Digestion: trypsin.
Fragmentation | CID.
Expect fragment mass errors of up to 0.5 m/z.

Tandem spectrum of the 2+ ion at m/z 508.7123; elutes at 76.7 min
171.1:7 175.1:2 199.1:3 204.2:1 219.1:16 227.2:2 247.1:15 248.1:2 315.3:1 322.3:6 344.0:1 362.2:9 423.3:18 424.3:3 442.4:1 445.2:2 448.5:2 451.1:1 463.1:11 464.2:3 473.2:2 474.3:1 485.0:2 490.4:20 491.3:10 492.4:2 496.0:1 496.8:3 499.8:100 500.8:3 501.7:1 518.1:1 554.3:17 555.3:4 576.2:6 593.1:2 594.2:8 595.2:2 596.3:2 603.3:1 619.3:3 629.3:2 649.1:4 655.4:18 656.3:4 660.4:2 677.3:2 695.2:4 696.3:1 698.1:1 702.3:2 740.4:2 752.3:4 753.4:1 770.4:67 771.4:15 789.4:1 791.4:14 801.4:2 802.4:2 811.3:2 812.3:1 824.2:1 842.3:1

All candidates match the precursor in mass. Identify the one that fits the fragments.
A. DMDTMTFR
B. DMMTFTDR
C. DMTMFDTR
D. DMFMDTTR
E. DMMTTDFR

A

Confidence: confident, 99%
Fragment assignments: y1 = 175.1, a2 = 219.1, b2 = 247.1, y2 = 322.3, b3 = 362.2, y3 = 423.3, y3 M+1 = 424.3, b4 = 463.1, b4 M+1 = 464.2, parent-18(2+) = 499.8, y4 = 554.3, y4 M+1 = 555.3, b5-18 = 576.2, b5 = 594.2, b5 M+1 = 595.2, y5 = 655.4, y5 M+1 = 656.3, b6 = 695.2, b6 M+1 = 696.3, y6-18 = 752.3, y6 = 770.4, y6 M+1 = 771.4